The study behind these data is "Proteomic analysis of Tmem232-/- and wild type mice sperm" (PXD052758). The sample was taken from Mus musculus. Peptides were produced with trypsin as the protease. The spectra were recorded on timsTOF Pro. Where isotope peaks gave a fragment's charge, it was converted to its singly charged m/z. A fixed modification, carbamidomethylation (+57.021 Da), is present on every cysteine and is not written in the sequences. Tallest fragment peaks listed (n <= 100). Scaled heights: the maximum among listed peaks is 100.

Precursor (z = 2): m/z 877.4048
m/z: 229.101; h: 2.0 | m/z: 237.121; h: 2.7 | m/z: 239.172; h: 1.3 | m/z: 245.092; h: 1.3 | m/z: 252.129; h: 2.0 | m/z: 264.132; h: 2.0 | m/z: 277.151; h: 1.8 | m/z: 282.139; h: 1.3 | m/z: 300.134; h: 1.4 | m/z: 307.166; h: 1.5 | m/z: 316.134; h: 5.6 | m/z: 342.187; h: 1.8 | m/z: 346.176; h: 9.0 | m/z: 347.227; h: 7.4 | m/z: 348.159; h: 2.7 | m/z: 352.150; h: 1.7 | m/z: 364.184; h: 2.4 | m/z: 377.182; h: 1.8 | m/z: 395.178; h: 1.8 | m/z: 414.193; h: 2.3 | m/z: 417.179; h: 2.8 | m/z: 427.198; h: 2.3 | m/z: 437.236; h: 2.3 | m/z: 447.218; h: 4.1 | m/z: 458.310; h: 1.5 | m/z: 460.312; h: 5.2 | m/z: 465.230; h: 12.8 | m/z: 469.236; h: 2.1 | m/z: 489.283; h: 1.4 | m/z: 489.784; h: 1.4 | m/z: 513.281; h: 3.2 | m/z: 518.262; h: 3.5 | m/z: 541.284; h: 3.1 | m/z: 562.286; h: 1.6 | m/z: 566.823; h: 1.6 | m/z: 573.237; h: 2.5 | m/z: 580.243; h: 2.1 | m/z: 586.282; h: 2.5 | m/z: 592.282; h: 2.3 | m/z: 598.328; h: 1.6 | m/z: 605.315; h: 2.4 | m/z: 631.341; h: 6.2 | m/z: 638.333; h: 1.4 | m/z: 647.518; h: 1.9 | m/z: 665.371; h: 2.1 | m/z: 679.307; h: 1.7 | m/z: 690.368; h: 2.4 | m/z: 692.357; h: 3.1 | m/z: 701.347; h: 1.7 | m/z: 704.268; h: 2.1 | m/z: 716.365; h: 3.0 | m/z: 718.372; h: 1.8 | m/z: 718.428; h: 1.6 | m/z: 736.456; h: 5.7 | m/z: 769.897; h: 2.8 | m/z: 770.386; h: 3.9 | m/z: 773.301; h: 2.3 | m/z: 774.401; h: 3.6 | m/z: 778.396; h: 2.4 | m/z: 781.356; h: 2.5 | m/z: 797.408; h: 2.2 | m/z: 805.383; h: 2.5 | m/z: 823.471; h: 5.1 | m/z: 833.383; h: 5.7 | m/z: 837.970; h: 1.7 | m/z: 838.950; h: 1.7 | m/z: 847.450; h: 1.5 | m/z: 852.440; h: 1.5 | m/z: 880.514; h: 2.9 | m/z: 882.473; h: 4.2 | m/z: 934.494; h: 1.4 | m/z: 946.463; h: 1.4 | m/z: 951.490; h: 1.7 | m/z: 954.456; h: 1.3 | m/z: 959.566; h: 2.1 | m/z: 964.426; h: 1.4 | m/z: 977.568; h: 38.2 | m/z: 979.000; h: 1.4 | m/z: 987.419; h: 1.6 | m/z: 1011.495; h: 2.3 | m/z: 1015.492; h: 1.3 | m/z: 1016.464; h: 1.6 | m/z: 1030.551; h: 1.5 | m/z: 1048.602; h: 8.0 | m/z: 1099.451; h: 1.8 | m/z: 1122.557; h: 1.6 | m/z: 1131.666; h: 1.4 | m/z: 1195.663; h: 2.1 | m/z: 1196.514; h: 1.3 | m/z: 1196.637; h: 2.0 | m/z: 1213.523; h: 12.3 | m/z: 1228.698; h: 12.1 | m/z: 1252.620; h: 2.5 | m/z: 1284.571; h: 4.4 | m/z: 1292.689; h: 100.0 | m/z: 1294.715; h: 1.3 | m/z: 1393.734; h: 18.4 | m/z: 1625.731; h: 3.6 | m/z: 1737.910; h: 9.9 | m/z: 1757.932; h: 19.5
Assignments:
y8 987.419
y10 1213.523
y11 1284.571
y14 1625.731
b6 541.284
b7 638.333
y9-NH3 1099.451
y10-NH3 1196.514
Hits:
* GAPMLAPENTMMSFEK	0.90
Modified residues: none
Formula: C75H120N18O24S3
Matched intensity: 6%
Protein: Glycerophosphodiester phosphodiesterase domain-containing protein 4 (Gdpd4, Q3TT99)
Protein's organism: Mus musculus
Measured neutral mass: 1752.795 Da
Stretches of unproven order: G1-A2, P3-L5, N9-K16